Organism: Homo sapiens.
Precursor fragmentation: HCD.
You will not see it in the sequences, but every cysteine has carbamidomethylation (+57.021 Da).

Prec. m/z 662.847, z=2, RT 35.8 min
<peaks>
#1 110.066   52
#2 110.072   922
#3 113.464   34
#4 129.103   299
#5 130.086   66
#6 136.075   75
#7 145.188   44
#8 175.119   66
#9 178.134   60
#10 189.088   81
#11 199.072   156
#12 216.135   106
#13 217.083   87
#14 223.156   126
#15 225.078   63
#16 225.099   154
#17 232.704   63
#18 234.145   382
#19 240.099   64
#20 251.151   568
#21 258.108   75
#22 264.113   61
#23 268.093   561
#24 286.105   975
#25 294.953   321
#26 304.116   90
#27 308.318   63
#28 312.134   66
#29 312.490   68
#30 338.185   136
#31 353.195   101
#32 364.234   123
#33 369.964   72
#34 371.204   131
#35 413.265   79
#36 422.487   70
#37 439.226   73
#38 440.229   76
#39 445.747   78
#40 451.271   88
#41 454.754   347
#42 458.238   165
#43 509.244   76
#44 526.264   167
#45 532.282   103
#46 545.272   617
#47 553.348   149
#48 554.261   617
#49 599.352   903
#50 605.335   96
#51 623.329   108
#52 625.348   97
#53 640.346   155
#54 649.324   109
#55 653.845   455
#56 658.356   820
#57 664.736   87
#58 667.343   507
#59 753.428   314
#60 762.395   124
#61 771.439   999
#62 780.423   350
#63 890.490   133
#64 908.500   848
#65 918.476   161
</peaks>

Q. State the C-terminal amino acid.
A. Lysine, K.

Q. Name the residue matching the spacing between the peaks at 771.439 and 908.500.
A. The observed gap, 137.061, agrees with the residue mass of histidine (H), 137.059.

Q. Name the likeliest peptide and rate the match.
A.
  N[+0.9840]TSLHLLSSHSK (0.99)

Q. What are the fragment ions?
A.
m/z 771.439: y7
m/z 286.105: b3-H2O
m/z 110.072: Imm-H
m/z 908.500: y8
m/z 658.356: y6
m/z 545.272: y5
m/z 554.261: b5
m/z 251.151: int. LH
m/z 667.343: b6
m/z 653.845: precursor-H2O^2+
m/z 234.145: y2
m/z 780.423: b7
m/z 454.754: y8^2+
m/z 753.428: y7-H2O
m/z 129.103: y1-H2O
m/z 526.264: a5
m/z 458.238: y4
m/z 199.072: b2-H2O
m/z 640.346: y6-H2O
m/z 225.099: int. SH
m/z 338.185: int. SLH
m/z 890.490: y8-H2O
m/z 371.204: y3
m/z 223.156: int. LH-CO
m/z 364.234: int. LHL
m/z 216.135: y2-H2O
m/z 353.195: y3-H2O
m/z 605.335: y11^2+
m/z 304.116: b3
m/z 451.271: int. SLHL
m/z 217.083: b2
m/z 189.088: a2
m/z 445.747: y8-H2O^2+
m/z 440.229: y4-H2O
m/z 130.086: y1-NH3
m/z 312.134: int. SSH

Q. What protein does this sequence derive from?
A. Transmembrane protein 200A (TMEM200A, Q86VY9), residues 385 to 396.

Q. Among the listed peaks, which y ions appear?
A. y2, y3, y4, y5, y6, y7, y8 and y11.

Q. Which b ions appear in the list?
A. b2, b3, b5, b6 and b7.

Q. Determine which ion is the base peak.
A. The signal at m/z 771.439 corresponds to y7, namely the last 7 residues (LLSSHSK), charge 1+.